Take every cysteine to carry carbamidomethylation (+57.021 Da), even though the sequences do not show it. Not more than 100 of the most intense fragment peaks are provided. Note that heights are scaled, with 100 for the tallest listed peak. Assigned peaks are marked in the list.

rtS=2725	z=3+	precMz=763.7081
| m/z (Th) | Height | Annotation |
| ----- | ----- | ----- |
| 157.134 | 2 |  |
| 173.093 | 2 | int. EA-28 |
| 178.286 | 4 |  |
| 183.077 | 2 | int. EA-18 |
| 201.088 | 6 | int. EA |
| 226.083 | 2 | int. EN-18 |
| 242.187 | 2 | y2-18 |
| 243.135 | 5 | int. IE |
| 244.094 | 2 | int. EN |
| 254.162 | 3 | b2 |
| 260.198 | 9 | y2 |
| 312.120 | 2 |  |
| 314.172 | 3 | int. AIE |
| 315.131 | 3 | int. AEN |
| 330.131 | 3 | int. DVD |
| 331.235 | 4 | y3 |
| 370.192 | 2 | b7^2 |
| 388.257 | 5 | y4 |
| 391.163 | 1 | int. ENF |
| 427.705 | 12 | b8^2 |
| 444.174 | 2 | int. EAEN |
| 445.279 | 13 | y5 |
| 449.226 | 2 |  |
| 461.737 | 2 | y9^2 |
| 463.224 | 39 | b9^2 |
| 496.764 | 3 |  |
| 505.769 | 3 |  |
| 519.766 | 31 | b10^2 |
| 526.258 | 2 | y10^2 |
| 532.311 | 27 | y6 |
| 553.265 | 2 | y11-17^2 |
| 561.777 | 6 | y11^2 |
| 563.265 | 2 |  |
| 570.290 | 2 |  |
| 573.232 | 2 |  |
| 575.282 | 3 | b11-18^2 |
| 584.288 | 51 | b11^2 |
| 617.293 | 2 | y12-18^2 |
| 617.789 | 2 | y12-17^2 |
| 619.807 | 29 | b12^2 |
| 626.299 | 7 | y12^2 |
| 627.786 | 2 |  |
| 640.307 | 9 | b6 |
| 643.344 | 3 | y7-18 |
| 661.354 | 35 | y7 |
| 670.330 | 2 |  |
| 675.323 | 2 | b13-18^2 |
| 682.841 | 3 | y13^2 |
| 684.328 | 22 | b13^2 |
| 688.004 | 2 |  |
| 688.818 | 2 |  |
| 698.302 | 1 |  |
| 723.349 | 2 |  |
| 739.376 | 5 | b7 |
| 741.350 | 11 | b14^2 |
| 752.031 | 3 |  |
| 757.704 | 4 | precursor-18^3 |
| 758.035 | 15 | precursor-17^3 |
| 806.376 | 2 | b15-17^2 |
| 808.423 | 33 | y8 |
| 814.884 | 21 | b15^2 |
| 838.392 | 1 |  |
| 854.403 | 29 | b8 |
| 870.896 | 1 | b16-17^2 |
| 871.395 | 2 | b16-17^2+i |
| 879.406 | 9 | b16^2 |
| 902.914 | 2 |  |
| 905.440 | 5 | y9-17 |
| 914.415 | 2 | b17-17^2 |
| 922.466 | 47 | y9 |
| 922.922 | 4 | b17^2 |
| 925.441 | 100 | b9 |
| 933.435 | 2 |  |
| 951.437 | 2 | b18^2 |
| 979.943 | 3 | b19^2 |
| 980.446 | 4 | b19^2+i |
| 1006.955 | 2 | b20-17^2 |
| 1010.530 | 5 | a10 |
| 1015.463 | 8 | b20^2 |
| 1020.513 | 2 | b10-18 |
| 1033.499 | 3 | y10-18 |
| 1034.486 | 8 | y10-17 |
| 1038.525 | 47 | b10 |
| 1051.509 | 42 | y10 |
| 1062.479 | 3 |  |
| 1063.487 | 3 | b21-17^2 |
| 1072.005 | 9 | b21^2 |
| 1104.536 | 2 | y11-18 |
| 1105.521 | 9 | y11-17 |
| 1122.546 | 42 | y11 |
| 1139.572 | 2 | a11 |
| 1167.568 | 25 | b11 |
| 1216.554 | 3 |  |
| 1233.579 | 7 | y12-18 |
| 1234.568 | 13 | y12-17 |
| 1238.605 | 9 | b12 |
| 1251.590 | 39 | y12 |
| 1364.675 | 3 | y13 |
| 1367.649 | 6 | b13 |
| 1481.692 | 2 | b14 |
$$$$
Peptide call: RPPSSDVDAIEAENFESGGALK (very strong)
Modified residues: none
Matched intensity: 95%
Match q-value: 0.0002
Source protein: ECF RNA polymerase sigma-E factor (rpoE, P0AGB8)
Measured neutral mass: 2288.102 Da
Stretches of unproven order: R1-P2, P3-D6

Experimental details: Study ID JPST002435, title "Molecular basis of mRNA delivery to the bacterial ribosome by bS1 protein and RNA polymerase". The biological source of the sample is Escherichia coli. The sample: fraction: peptide SEC fraction 8. Digested with trypsin. Peptides were fragmented with HCD and the spectra were recorded on Orbitrap Fusion Lumos.